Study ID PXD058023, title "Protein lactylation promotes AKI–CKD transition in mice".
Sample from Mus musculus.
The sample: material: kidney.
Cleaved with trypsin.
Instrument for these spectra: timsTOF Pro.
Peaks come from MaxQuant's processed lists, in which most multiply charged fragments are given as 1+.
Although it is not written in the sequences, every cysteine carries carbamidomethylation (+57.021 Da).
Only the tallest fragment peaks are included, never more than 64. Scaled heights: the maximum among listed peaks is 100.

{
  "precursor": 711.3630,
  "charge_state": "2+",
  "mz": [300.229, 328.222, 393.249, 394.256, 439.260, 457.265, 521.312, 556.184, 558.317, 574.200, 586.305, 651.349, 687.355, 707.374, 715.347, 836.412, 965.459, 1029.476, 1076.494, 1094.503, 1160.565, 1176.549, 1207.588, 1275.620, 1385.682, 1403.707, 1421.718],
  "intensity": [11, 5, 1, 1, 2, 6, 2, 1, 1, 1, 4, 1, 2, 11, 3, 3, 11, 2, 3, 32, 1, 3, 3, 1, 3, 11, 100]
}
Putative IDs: {"K(hib)LEEEGEQFVK": "90%"}
Modifications: hydroxyisobutyrylation on K1
Explained intensity: 91%
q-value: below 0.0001
Species: Mus musculus
Stretches of unproven order: G6-E7
Peak labels: {"a2": 300.23, "b2": 328.22, "y3": 393.25, "b3-H2O": 439.26, "b3": 457.27, "y4": 521.31, "a4": 558.32, "b4": 586.31, "a5": 687.36, "y6": 707.37, "b5": 715.35, "y7": 836.41, "y8": 965.46, "b8": 1029.48, "y9-H2O": 1076.49, "y9": 1094.50, "b9": 1176.55, "y10": 1207.59, "b10": 1275.62, "precursor": 1421.72}